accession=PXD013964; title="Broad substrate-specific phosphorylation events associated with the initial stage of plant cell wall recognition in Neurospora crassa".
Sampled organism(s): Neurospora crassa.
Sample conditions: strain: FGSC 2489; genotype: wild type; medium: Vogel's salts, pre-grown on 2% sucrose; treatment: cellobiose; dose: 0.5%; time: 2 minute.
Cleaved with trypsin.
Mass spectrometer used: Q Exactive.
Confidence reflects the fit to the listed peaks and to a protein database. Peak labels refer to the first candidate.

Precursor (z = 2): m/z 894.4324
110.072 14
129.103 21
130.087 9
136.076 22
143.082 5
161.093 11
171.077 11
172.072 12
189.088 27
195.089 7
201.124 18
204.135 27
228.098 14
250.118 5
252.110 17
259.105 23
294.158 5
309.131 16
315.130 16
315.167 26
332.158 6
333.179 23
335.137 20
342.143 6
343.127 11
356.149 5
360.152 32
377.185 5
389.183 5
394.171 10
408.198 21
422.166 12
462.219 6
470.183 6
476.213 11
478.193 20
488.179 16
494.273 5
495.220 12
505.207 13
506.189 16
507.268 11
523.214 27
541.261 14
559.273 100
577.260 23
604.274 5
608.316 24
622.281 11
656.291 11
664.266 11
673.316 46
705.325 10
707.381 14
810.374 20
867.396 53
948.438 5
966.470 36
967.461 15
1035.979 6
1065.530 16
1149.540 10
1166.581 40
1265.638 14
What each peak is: 204.135 y2; 333.179 y3; 462.219 y4; 559.273 y5; 673.316 y6; 810.374 y7; 867.396 y8; 966.470 y9; 1065.530 y10; 1166.581 y11; 1265.638 y12; 189.088 b2; 360.152 b4; 523.214 b5; 622.281 b6; 129.103 y1-H2O; 130.087 y1-NH3; 315.167 y3-H2O; 541.261 y5-H2O; 656.291 y6-NH3; 1149.540 y11-NH3; 171.077 b2-H2O; 228.098 b3-H2O; 342.143 b4-H2O; 343.127 b4-NH3; 505.207 b5-H2O; 506.189 b5-NH3; 604.274 b6-H2O; 705.325 b7-H2O; 161.093 a2; 332.158 a4; 495.220 a5; 172.072 internal-GN; 195.089 internal-GH; 201.124 internal-VT; 252.110 internal-HN; 259.105 internal-SGN; 294.158 internal-VGH; 309.131 internal-GHN; 335.137 internal-GNY; 377.185 internal-NYV; 408.198 internal-VGHN; 422.166 internal-SGNY; 110.072 imm(H); 136.076 imm(Y)
Sequence: TSGNYVTVVGHNPEEGK - very strong, 99%
Mods: none
Monoisotopic mass: 1786.8486 Da
Precursor error: +0.9 ppm
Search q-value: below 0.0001
Organism: Neurospora crassa